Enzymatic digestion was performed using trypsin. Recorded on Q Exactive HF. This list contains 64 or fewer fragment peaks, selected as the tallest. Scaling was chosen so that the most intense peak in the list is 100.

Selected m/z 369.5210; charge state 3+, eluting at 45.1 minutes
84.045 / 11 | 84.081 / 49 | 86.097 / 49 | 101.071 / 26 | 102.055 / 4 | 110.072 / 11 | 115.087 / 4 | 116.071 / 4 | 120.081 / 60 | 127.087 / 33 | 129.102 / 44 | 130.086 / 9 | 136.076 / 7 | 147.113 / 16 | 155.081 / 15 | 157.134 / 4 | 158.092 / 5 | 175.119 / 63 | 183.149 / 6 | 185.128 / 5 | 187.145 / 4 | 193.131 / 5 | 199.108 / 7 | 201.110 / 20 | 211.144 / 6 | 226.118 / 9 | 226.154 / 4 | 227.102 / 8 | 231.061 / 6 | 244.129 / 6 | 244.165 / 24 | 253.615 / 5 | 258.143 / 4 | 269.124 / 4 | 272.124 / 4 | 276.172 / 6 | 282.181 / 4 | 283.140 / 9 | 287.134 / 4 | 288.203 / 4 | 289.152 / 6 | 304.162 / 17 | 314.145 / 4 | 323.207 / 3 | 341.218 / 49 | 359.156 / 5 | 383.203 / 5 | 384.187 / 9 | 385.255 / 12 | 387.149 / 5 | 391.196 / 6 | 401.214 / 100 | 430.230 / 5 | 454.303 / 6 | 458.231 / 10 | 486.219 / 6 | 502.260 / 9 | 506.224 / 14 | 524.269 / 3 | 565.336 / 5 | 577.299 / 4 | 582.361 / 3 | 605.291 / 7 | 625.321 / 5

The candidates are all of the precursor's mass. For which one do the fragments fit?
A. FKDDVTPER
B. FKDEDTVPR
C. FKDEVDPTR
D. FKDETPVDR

A, that is, FKDDVTPER. How many b and y ions match? 10 for A, 3 for B, 3 for C and 3 for D.

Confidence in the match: 0.98
Matched peaks:
y3: 401.214
y1: 175.119
imm. F: 120.081
imm. K-17: 84.081
y3^2: 201.110
y2: 304.162
b4: 506.224
imm. E-18: 84.045
y4: 502.260
y3-17: 384.187
b5: 605.291
b2: 276.172
b3: 391.196
y1-17: 158.092
int. KDD: 359.156
y3-18: 383.203
b4^2: 253.615
imm. E: 102.055
y2-17: 287.134
a5: 577.299
Further peaks fit a co-eluting peptide: GPQLPPK (2+, m/z 368.72): y1 147.113, b2 155.081, y2 244.165, b3 283.140, y3 341.218, y4 454.303, y5 582.361